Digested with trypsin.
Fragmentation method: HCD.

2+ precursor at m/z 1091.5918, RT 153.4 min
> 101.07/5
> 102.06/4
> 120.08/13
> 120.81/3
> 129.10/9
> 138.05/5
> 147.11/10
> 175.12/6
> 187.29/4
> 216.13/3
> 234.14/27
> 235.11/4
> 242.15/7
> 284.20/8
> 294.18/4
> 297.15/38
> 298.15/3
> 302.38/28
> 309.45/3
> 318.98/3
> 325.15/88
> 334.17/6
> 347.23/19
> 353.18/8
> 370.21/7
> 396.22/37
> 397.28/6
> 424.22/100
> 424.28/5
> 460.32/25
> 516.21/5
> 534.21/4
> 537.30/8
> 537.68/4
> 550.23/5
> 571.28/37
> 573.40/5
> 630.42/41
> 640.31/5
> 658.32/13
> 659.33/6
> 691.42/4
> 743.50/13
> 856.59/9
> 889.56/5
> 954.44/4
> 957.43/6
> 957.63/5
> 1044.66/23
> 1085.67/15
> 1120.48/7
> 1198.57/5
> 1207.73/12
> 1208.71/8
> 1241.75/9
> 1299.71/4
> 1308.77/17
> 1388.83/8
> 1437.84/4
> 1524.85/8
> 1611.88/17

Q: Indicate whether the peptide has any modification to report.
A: Yes. Modification list: cyclisation to pyroglutamate on the N-terminus.

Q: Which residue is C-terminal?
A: K, lysine.

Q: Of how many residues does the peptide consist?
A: It contains 20 residues.

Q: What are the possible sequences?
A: (pyro)-QNVVFSSETYSTLIGLLLSK
Reliability: 0.99
Close rivals: n/a

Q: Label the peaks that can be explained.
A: b4 424.22 | b3 325.15 | y6 630.42 | a3 297.15 | b5 571.28 | a4 396.22 | y2 234.14 | y4 460.32 | y10 1044.66 | y3 347.23 | y12 1308.77 | y15 1611.88 | y7 743.50 | immonium F 120.08 | b6 658.32 | y11 1207.73 | y1 147.11 | y1-H2O 129.10 | y8 856.59 | internal LIG 284.20 | y14 1524.85 | y11 isotope 1208.71 | b10-H2O 1120.48 | internal LIGL 397.28 | b6 isotope 659.33 | internal VFS 334.17 | b9-H2O 957.43 | y5 573.40 | immonium Q 101.07 | b6-H2O 640.31 | y9 957.63 | internal FS 235.11 | immonium E 102.06 | a3 isotope 298.15 | y2-H2O 216.13